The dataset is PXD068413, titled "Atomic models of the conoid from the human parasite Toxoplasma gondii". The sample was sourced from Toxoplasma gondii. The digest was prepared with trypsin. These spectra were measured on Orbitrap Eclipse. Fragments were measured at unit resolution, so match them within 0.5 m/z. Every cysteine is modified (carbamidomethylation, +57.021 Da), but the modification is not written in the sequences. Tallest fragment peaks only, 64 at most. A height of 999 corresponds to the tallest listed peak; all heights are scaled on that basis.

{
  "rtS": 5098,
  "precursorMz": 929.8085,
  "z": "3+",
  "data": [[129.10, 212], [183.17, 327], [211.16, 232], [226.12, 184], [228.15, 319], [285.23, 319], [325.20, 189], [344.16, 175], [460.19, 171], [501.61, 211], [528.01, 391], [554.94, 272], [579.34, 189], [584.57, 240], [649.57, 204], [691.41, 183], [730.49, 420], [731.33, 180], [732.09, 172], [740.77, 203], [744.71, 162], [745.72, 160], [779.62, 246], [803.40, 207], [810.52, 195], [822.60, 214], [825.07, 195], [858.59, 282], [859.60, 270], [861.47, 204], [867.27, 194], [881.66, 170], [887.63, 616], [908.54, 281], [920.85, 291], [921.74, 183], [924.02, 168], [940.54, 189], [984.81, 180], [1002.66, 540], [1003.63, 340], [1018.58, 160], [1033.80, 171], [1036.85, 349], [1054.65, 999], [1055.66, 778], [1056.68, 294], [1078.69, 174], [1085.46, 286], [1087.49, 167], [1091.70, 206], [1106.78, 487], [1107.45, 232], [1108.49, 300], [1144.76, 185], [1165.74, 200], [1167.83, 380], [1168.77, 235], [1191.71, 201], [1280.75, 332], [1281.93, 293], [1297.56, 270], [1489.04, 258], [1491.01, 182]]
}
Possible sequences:
- AGPAYM[Oxidation]DFDAAGNPILIPVKPEDLEK (highly likely)
Mods: oxidation on M6
Bond coverage: 12 of 25
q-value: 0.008
Protein match: Uncharacterized protein (TGME49_293360, A0A125YR47)
Residues: 50-75
Protein's organism: Toxoplasma gondii
Observed mass: 2786.404 Da
Identified fragments: 1054.65 is y9, 1055.66 is y9 M+1, 730.49 is y6, 528.01 is y9²⁺, 1167.83 is y10, 1280.75 is y11, 1108.49 is b11-H2O, 858.59 is y7, 1297.56 is b13, 584.57 is y10²⁺, 1168.77 is y10 M+1, 822.60 is y15-H2O²⁺, 129.10 is b2, 803.40 is y14²⁺, 649.57 is b13²⁺, 867.27 is y16²⁺, 940.54 is y8-NH3, 579.34 is a6, 226.12 is b3, 1491.01 is y13, 731.33 is y6 M+1, 460.19 is b5, 1033.80 is y19²⁺, 924.02 is prec-H2O³⁺